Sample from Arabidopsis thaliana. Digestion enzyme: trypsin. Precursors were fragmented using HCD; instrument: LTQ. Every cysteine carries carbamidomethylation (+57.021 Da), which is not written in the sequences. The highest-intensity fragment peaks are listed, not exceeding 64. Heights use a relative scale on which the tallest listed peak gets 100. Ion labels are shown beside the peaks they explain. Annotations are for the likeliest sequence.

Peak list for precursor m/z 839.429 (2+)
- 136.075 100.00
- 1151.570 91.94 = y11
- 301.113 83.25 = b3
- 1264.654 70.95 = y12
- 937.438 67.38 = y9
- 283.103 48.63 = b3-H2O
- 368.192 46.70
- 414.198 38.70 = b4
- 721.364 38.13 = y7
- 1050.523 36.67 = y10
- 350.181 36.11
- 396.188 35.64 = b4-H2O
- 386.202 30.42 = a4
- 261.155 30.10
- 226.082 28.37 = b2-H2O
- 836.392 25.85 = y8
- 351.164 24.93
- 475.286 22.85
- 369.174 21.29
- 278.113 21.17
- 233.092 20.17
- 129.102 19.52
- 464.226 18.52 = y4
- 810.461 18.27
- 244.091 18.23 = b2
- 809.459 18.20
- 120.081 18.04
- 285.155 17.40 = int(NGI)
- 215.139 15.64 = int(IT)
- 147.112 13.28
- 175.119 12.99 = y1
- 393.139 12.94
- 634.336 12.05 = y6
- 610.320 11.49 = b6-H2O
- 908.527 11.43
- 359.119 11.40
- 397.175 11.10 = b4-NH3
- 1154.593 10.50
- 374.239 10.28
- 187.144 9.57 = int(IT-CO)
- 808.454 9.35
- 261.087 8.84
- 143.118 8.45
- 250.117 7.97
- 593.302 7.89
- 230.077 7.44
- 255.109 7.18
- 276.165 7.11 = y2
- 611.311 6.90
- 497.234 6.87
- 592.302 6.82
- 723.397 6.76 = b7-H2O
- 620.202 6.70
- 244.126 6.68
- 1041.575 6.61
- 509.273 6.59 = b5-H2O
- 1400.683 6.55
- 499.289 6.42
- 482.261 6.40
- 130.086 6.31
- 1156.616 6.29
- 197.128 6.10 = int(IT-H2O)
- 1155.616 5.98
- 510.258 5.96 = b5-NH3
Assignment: ENGIITLTDSGIGMTR
Confidence in the match: high, 99%
Modifications: none
Formula: C69H120N20O26S
Intensity explained: 56%
Bonds covered: 12 of 15
Order taken from the database: E1-N2, G11-I12, G13-M14